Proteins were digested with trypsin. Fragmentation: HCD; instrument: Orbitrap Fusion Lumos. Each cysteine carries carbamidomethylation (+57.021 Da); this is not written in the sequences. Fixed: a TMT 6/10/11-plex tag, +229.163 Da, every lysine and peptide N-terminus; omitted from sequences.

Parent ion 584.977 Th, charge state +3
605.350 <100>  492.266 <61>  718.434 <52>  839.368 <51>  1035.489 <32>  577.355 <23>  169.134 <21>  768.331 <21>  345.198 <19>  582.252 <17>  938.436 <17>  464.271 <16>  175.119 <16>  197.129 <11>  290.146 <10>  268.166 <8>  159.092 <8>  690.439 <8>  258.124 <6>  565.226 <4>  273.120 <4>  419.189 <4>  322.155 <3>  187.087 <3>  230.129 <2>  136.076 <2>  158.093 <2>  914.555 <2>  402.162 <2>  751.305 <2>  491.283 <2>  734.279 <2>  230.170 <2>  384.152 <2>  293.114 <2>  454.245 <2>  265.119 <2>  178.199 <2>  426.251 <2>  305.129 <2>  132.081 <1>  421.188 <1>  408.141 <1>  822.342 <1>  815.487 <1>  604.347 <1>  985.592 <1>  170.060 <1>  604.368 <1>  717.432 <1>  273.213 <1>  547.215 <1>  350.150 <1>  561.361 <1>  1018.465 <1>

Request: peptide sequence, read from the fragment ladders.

The precursor ion at m/z 584.977 carries charge 3+, so its neutral mass is 1751.909 Da.

We read the y series from the C-terminus, starting from water plus a proton (19.018):
y1 175.119: +156.101 = R
y2 290.146: +115.027 = D
y3 419.189: +129.043 = E
y4 582.252: +163.063 = Y
y5 768.331: +186.079 = W
y6 839.368: +71.037 = A
y7 938.436: +99.068 = V
y8 1035.489: +97.053 = P
The whole peptide (MH+) lies 717.43 above the last y ion, matching an unread stretch

b ions: N-terminus first, starting mass one proton (1.007):
b1 345.198: +344.191 = D with the terminal +229.16
b2 492.266: +147.068 = F
b3 605.350: +113.084 = L/I
b4 718.434: +113.084 = L/I
b5 815.487: +97.053 = P
b6 914.555: +99.068 = V
b7 985.592: +71.037 = A

DFLIPVAWYEDR matches; calculated mass 1751.909 Da. Caveat: nothing in these steps tells L from I.

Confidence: 99%
Fragment assignments: 136.076 is imm. Y, 158.093 is y1-NH3, 159.092 is imm. W, 169.134 is internal PV-CO, 175.119 is y1, 197.129 is internal PV, 230.129 is internal AW-CO, 230.170 is whole tag, 258.124 is internal AW, 265.119 is internal YE-CO, 268.166 is internal PVA, 273.120 is y2-NH3, 290.146 is y2, 293.114 is internal YE, 322.155 is internal WY-CO, 345.198 is b1, 350.150 is internal WY, 402.162 is y3-NH3, 408.141 is internal YED, 419.189 is y3, 421.188 is internal AWY, 454.245 is internal PVAW, 464.271 is a2, 492.266 is b2, 565.226 is y4-NH3, 577.355 is a3, 582.252 is y4, 605.350 is b3, 690.439 is a4, 718.434 is b4, 751.305 is y5-NH3, 768.331 is y5, 815.487 is b5, 822.342 is y6-NH3, 839.368 is y6, 914.555 is b6, 938.436 is y7, 985.592 is b7, 1018.465 is y8-NH3, 1035.489 is y8